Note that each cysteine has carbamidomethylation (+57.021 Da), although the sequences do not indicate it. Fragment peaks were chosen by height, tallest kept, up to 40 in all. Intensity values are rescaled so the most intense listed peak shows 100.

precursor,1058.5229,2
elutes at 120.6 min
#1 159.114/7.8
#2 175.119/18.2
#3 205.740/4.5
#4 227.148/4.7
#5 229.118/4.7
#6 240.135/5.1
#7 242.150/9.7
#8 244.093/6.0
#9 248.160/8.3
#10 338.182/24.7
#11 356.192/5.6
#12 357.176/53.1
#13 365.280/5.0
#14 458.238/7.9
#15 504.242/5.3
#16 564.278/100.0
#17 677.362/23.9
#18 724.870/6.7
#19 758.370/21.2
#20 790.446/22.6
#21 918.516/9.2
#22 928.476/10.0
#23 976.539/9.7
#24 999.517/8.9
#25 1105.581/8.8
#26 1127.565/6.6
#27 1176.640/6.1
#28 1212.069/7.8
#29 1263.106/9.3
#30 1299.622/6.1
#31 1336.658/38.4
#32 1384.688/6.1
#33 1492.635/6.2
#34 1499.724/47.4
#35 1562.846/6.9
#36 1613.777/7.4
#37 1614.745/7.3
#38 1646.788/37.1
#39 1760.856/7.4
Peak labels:
m/z 564.278: y4
m/z 357.176: b3
m/z 1499.724: y12
m/z 1336.658: y11
m/z 1646.788: y13
m/z 338.182: y2
m/z 677.362: y5
m/z 790.446: y6
m/z 175.119: y1
m/z 242.150: int. QI
m/z 976.539: y8
m/z 1105.581: y9
m/z 1760.856: b15-H2O
m/z 244.093: int. DQ
m/z 504.242: int. DQIF
m/z 229.118: b2
Leading candidate: LDQIFYCAESVLLPEYR
How sure: 0.99
Backbone bonds with an ion: 12 of 16; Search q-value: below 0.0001; Taxon: Paracoccus denitrificans; Observed mass: 2115.031 Da; Order not shown by the fragments: L1-D2, C7-A8, S10-V11, P14-E15

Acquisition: Sample species: Paracoccus denitrificans PD1222. Conditions of this sample: strain: PD1222; material: cells; time: mid-exponential phase; extract: SDS lysate, tryptic peptides (SP3). Protein digestion was performed with trypsin. The experiment used Q Exactive as its mass spectrometer.